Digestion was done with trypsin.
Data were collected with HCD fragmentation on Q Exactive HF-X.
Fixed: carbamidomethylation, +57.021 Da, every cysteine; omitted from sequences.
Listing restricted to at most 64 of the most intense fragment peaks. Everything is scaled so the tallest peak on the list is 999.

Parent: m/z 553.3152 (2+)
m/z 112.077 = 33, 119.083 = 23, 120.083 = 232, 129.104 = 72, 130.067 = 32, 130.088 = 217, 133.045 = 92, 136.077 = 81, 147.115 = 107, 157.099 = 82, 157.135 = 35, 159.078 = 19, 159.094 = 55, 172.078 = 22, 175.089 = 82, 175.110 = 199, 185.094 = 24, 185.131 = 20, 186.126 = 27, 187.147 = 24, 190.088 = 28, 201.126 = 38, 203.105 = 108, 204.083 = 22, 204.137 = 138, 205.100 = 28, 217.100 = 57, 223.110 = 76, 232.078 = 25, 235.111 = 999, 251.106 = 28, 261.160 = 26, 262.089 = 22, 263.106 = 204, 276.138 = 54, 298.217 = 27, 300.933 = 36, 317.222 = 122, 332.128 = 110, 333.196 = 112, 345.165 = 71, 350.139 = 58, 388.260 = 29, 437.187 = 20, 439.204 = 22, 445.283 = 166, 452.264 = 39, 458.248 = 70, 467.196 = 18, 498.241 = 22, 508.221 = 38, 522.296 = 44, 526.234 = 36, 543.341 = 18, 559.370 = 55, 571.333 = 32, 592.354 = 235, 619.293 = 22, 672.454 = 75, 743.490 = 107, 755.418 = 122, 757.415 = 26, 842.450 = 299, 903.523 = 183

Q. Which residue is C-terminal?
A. Lysine (K)

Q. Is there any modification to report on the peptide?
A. None to report.

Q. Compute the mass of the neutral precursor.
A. 1104.616 Da, obtained as 2 × (m/z − 1.00728).

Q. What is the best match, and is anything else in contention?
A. TTCALLLWK
P(correct): 0.99

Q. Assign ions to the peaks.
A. y1-H2O (129.10), y1-NH3 (130.09), Imm-C(cam) (133.05), y1 (147.12), Imm-W (159.09), a2 (175.11), b2-H2O (185.09), b2 (203.11), internal ALL (298.22), y2 (333.20), internal CAL (345.17), y7 2+ (452.26), internal CALL (458.25), y4 (559.37), y5 (672.45), y6 (743.49), b7-H2O (755.42), y7 (903.52)
Probable co-eluting peptide: DFSYFGALGK/2 at m/z 552.78, with y2 (204.14), b2 (263.11), y3 (317.22), b3 (350.14), y4 (388.26), y5 (445.28), y6 (592.35), y8 (842.45)